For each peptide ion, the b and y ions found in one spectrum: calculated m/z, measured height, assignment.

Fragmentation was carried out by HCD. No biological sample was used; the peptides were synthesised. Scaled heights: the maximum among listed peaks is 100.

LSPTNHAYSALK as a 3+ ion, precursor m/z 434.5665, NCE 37
147.113 100 y1
201.123 52 b2
260.197 44 y2
331.234 15 y3
395.216 26 y7^2+
418.266 34 y4
452.238 12 y8^2+
502.762 17 y9^2+
551.288 14 y10^2+
581.329 41 y5
594.804 2 y11^2+
652.366 47 y6
789.425 26 y7
903.468 14 y8
1004.516 14 y9

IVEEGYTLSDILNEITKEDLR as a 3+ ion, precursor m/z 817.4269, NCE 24
213.160 40 b2
288.203 15 y2
342.202 10 b3
471.245 7 b4
528.266 2 b5
615.838 1 y10^2+
672.380 1 y11^2+
691.330 2 b6
729.894 5 y12^2+
761.415 2 y6
773.410 19 y13^2+
792.377 1 b7
829.952 16 y14^2+
880.475 31 y15^2+
962.007 14 y16^2+
990.518 43 y17^2+
1055.039 34 y18^2+
1117.585 2 y9
1119.560 100 y19^2+
1169.095 12 y20^2+
1230.669 1 y10

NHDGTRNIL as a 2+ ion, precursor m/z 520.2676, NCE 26
132.102 2 y1
245.186 2 y2
252.109 64 b2
367.136 14 b3
398.178 14 b7^2+
454.720 49 b8^2+
463.246 55 y8^2+
515.330 3 y4
525.205 2 b5
616.378 3 y5
673.399 40 y6
681.306 2 b6
788.426 100 y7
795.349 3 b7
908.433 1 b8

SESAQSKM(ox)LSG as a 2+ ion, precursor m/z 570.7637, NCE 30
163.071 61 y2
217.082 100 b2
276.155 9 y3
304.114 27 b3
375.151 7 b4
383.692 10 y7^2+
433.190 8 b8^2+
489.732 9 b9^2+
503.210 14 b5
533.248 13 b10^2+
551.286 14 y5
638.318 54 y6
718.337 17 b7
766.376 20 y7
837.413 19 y8
865.372 32 b8
924.445 49 y9
978.456 22 b9

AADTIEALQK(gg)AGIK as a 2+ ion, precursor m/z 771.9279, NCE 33
143.081 17 b2
147.113 11 y1
258.108 22 b3
260.197 4 y2
317.218 15 y3
359.156 42 b4
388.255 22 y4
472.240 7 b5
536.311 2 y9^2+
592.854 3 y10^2+
601.283 7 b6
630.393 27 y5
672.320 6 b7
758.452 24 y6
785.404 3 b8
871.536 40 y7
942.573 58 y8
1071.616 100 y9
1184.700 22 y10
1285.747 7 y11
1400.774 3 y12

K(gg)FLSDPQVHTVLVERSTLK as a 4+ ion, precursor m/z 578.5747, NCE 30
147.113 12 y1
260.197 1 y2
302.692 1 y5^2+
390.214 10 b2
401.708 2 b6^2+
416.748 1 y7^2+
428.254 6 y11^3+
461.277 4 y12^3+
465.738 1 b7^2+
473.290 2 y8^2+
503.298 13 b3
522.824 2 y9^2+
536.314 100 y14^3+
573.348 8 y10^2+
574.656 6 y15^3+
590.330 2 b4
603.667 9 y16^3+
641.362 19 y17^3+
641.878 22 y11^2+
684.701 3 b17^3+
690.385 4 y18^3+
691.412 17 y12^2+
705.357 32 b5
722.395 6 b18^3+
733.420 5 y6
740.401 3 b12^2+
755.441 5 y13^2+
803.967 24 y14^2+
861.481 7 y15^2+
904.997 17 y16^2+
930.468 6 b7
945.573 3 y8
961.539 3 y17^2+
1029.536 2 b8
1145.689 2 y10

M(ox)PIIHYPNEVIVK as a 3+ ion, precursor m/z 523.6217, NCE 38
147.113 100 y1
245.095 16 b2
246.181 62 y2
304.665 16 b5^2+
358.180 28 b3
359.265 38 y3
399.740 52 y7^2+
434.723 1 b7^2+
458.334 21 y4
471.264 38 b4
481.271 6 y8^2+
491.744 9 b8^2+
549.801 18 y9^2+
556.266 25 b9^2+
587.376 16 y5
605.800 3 b10^2+
606.343 7 y10^2+
608.323 36 b5
662.342 8 b11^2+
662.885 3 y11^2+
701.419 29 y6
711.411 5 y12^2+
771.386 11 b6
798.472 85 y7
961.535 20 y8
982.482 3 b8
1098.594 6 y9
1111.524 7 b9
1210.593 3 b10

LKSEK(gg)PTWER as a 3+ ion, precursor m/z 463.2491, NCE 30
175.119 10 y1
242.186 11 b2
304.162 8 y2
329.218 2 b3
344.674 23 y5^2+
350.703 7 b5^2+
399.229 2 b6^2+
458.261 5 b4
465.743 11 y6^2+
490.241 32 y3
573.781 5 y8^2+
591.289 32 y4
637.828 25 y9^2+
688.341 100 y5
700.399 10 b5
930.479 3 y6
1146.554 2 y8

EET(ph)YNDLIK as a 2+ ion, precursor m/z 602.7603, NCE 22
147.113 71 y1
259.092 19 b2
260.197 33 y2
373.281 14 y3
440.106 8 b3
473.718 4 y7^2+
488.308 27 y4
538.239 4 y8^2+
602.351 100 y5
765.414 37 y6
832.240 3 b6
945.324 2 b7
946.428 28 y7
1058.408 3 b8